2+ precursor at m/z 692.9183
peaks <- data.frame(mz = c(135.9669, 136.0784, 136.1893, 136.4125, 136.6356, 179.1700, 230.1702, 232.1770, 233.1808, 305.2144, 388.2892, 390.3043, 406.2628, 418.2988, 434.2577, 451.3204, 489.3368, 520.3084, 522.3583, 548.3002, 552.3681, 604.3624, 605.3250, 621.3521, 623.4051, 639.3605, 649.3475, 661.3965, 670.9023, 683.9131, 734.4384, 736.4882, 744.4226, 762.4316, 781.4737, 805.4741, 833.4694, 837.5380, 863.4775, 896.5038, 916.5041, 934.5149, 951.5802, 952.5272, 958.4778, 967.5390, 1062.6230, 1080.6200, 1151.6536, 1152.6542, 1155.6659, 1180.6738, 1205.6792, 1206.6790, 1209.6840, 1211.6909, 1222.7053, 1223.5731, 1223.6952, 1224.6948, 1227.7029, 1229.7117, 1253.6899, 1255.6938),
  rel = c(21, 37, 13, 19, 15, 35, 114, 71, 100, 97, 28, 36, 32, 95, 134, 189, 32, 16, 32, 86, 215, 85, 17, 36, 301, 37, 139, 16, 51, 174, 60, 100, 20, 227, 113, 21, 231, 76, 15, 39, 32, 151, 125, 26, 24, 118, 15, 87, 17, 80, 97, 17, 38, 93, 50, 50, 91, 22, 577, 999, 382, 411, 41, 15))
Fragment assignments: 305.2144 intact tag | 406.2628 a1 | 434.2577 b1 | 451.3204 y1 | 520.3084 a2 | 548.3002 b2 | 552.3681 y2 | 621.3521 a3 | 623.4051 y3 | 649.3475 b3 | 683.9131 parent-H2O^2+ | 734.4384 a4 | 736.4882 y4 | 744.4226 b4-H2O | 762.4316 b4 | 805.4741 a5 | 833.4694 b5 | 837.5380 y5 | 916.5041 b6-H2O | 934.5149 b6 | 951.5802 y6
Likeliest peptide: [+304.2071]-ENTLATK[+304.2071] - highly likely
PTMs: a TMTpro tag on the N-terminus and a TMTpro tag on K7; Calculated mass: 1383.8219 Da; Matched intensity: 37%; Bond coverage: 6 of 6; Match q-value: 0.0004; Measured neutral mass: 1383.822 Da; Residues the ladder does not order: none

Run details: The material is from Mus musculus. Sample conditions: extract: streptavidin-enriched biotinylated proteins; fraction: fraction 6. The proteins underwent trypsin digestion. Tandem mass spectra were obtained by HCD.